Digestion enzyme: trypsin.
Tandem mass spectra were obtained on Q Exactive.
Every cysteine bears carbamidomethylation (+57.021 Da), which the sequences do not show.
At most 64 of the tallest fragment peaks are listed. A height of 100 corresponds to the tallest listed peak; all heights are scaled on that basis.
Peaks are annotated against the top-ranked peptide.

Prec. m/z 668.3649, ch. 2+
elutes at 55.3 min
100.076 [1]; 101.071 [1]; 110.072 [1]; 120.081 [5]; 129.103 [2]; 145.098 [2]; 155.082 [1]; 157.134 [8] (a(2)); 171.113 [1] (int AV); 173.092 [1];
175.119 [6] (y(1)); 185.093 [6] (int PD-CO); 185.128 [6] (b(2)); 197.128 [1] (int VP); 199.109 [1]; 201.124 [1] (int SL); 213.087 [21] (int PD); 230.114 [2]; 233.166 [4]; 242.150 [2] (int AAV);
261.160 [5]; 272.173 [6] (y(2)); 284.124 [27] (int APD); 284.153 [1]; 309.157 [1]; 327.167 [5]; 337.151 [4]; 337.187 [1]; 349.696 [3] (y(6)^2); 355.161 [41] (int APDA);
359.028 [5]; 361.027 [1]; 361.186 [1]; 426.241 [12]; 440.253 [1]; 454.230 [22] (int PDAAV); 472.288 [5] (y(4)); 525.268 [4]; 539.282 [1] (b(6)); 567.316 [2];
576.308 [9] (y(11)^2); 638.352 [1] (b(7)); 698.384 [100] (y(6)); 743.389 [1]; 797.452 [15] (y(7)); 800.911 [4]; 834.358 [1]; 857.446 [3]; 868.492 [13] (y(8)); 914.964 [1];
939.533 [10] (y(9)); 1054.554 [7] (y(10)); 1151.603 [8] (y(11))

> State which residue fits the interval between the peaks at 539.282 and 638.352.
Gap of 99.070 observed, consistent with residue mass 99.068 for valine (V).

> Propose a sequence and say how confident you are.
IAPDAAVPESLPR [99%]

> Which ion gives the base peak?
At m/z 698.384: y(6), corresponding to the last 6 residues (PESLPR), charge 1+.

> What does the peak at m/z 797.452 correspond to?
The peak at m/z 797.452 belongs to y(7), i.e. the last 7 residues (VPESLPR), charge 1+.

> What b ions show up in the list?
b2, b6 and b7.